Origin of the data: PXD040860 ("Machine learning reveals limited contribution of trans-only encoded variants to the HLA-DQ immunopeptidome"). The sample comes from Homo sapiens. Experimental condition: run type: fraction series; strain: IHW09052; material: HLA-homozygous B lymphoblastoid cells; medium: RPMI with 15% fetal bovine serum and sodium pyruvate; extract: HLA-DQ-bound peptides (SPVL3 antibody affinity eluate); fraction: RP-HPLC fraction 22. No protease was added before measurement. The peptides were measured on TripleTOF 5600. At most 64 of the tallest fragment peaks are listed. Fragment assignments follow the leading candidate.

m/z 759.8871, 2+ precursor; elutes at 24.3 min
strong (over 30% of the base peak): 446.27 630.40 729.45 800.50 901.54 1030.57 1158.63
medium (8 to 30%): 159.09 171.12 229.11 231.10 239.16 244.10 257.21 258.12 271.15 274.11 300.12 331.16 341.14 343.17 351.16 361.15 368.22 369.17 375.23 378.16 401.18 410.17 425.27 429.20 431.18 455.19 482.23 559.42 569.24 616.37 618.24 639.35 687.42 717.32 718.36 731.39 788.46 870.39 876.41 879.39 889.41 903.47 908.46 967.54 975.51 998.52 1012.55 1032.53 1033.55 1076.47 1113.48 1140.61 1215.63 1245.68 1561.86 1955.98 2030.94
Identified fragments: 446.27 -> y4 | 618.24 -> b6 | 630.40 -> y6 | 729.45 -> y7 | 800.50 -> y8 | 901.54 -> y9 | 1158.63 -> y11 | 1245.68 -> y12
What it could be:
- TGDSQETAVAIASRL (confidence 99%)
Modified residues: none; Molecular formula: C62H107N19O25; Monoisotopic mass: 1517.7686 Da; Precursor error: -5.9 ppm; Bond coverage: 7 of 14; Measured neutral mass: 1517.760 Da